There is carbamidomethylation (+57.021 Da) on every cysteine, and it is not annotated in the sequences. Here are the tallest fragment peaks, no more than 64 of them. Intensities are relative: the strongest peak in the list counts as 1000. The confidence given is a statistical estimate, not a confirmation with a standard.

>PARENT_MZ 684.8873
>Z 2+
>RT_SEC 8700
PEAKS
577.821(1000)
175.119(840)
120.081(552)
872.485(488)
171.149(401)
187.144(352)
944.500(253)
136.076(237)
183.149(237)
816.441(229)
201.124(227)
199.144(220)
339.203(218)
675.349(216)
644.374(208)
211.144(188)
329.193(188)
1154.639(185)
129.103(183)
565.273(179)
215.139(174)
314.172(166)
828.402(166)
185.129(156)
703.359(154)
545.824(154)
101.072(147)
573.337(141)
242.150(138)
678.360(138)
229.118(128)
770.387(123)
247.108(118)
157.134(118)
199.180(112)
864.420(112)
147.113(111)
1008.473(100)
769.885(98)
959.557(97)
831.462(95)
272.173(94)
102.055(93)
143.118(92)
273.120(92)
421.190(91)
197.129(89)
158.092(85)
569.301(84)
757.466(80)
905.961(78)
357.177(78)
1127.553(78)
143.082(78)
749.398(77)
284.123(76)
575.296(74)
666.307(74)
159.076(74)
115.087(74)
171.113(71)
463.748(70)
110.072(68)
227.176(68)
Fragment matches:
175.119,y1
272.173,y2
329.193,y3
575.296,y5
703.359,y6
816.441,y7
944.500,y8
1154.639,y10
577.821,y10^2
215.139,b2
158.092,y1-NH3
545.824,y10-CH4SO^2
197.129,b2-H2O
187.144,a2
339.203,int. PLQ
101.072,Imm-Q
Candidates: {"TLPLQLQM(ox)VGPR": "very high, 99%"}
Calculated mass: 1367.7595 Da
Cleavages seen: 8 of 11

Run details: Sample conditions: organism: Synechococcus; treatment: cyanophage infection. The peptides result from digestion with trypsin. Acquired on Q Exactive with HCD.